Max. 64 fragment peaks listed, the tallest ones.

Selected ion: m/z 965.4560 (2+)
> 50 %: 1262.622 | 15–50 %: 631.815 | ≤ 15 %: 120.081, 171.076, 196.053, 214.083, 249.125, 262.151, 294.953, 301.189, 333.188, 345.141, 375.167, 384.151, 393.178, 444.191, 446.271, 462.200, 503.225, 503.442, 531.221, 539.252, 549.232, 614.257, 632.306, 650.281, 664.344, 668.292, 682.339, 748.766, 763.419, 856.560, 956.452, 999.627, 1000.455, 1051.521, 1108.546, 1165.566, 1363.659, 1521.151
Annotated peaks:
120.08	imm. F
249.13	FT internal
262.15	y2
333.19	y3
345.14	b4-H2O
393.18	TSGF internal
446.27	y4
549.23	b6-H2O
631.82	y14++
650.28	b7-H2O
664.34	y6
668.29	b7
682.34	y15++
763.42	y7
956.45	precursor-H2O++
1051.52	y11
1108.55	y12
1165.57	y13
1262.62	y14
1363.66	y15
Best hit: SSTSGFTPGGGGSSVSMIASR
Chance of being right: 99%
Close rivals: nothing close
Modified residues: none
Elemental formula: C78H128N24O31S
Calculated mass: 1928.8898 Da
Error: +4.0 ppm
Explained intensity: 81%
Cleavages seen: 10 of 20
Protein: Nuclear autoantigenic sperm protein (NASP, P49321)
Residues: 677-697
Taxon: Homo sapiens
Measured neutral mass: 1928.897 Da
Order not shown by the fragments: S1-F6, G11-S14, S16-M17, S20-R21

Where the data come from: Species of origin: Homo sapiens. Dissociation method: HCD.